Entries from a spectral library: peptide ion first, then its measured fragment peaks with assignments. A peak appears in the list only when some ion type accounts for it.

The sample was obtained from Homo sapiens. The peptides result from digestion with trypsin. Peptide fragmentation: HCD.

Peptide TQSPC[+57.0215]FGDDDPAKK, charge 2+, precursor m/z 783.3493
129.102:0.563 "y1-H2O+"
147.113:0.270 "y1+"
230.113:1.000 "b2+"
317.145:0.346 "b3+"
443.297:0.815 "y4+"
625.279:0.623 "y11++"
668.794:0.425 "y12++"
774.350:0.138 "prec-H2O++"
774.839:0.130 "prec-NH3++"
845.401:0.238 "y8+"
992.469:0.225 "y9+"
1152.503:0.122 "y10+"
1249.554:0.661 "y11+"
1336.591:0.349 "y12+"
How sure: 0.99

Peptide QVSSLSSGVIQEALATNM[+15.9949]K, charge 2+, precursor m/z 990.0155
129.102:0.557 "y1-H2O+"
147.113:0.537 "y1+"
200.139:1.000 "a2+"
228.134:0.952 "b2+"
315.167:0.316 "b3+"
408.189:0.300 "y3+"
509.238:0.482 "y4+"
580.276:0.578 "y5+"
693.360:0.296 "y6+"
764.400:0.362 "y7+"
981.006:0.316 "prec-H2O++"
1021.497:0.365 "y9+"
1134.582:0.436 "y10+"
1290.674:0.318 "y12+"
1377.697:0.432 "y13+"
1464.738:0.508 "y14+"
How sure: 0.99

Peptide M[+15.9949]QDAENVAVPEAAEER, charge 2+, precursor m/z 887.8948
175.119:0.109 "y1+"
276.101:0.140 "b2+"
304.161:0.067 "y2+"
391.129:0.130 "b3+"
462.164:0.102 "b4+"
575.272:0.060 "y5+"
591.203:0.070 "b5+"
705.243:0.051 "b6+"
787.285:0.046 "b7-NH3+"
801.373:1.000 "y7+"
804.313:0.095 "b7+"
875.358:0.062 "b8+"
900.445:0.183 "y8+"
971.478:0.430 "y9+"
974.421:0.062 "b9+"
1070.549:0.091 "y10+"
1184.593:0.147 "y11+"
1313.636:0.083 "y12+"
1384.664:0.055 "y13+"
1499.696:0.083 "y14+"
How sure: 0.90

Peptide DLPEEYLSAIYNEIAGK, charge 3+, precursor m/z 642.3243
129.102:0.142 "y1-H2O+"
130.086:0.069 "y1-NH3+"
136.075:0.464 "immonium Y"
147.113:0.133 "y1+"
199.107:0.087 "PE-CO internal"
201.123:1.000 "a2+"
204.134:0.188 "y2+"
227.102:0.185 "PE internal"
229.118:0.152 "b2+"
244.093:0.085 "NE internal"
275.171:0.242 "y3+"
356.145:0.328 "PEE internal"
388.255:0.129 "y4+"
407.155:0.089 "YNE internal"
517.299:0.091 "y5+"
519.208:0.199 "PEEY internal"
631.341:0.261 "y6+"
794.403:0.559 "y7+"
907.484:0.155 "y8+"
978.523:0.071 "y9+"
1065.555:0.181 "y10+"
How sure: 0.99